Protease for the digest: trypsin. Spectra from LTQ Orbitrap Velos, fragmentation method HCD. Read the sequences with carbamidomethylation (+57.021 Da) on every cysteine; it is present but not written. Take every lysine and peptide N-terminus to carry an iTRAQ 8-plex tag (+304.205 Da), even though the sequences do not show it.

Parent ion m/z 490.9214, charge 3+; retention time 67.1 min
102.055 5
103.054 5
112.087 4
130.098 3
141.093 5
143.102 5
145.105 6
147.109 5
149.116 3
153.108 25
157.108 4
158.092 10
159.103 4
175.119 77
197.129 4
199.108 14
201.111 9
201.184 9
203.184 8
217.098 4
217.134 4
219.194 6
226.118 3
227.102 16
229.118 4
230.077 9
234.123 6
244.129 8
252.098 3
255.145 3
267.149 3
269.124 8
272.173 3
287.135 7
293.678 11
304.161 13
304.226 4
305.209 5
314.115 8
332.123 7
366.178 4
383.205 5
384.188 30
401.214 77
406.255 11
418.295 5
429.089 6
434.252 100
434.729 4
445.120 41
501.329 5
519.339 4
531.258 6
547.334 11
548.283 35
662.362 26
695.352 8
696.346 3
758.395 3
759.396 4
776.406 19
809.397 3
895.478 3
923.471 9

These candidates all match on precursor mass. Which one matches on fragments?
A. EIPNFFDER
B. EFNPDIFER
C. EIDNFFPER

Choose C, EIDNFFPER. b and y ion matches: 4 for A, 6 for B and 12 for C.

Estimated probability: 99%
Fragment matches: 175.119 y1, 304.161 y2, 401.214 y3, 201.111 y3²⁺, 548.283 y4, 695.352 y5, 809.397 y6, 434.252 b1, 547.334 b2, 662.362 b3, 776.406 b4, 923.471 b5, 157.108 y1-H2O, 158.092 y1-NH3, 287.135 y2-NH3, 383.205 y3-H2O, 384.188 y3-NH3, 531.258 y4-NH3, 758.395 b4-H2O, 406.255 a1, 519.339 a2, 895.478 a5, 199.108 int PE-CO, 227.102 int PE, 229.118 int ID, 230.077 int DN, 102.055 immonium E, 112.087 immonium R-NH3, 305.209 cleaved tag, 696.346 y5 13C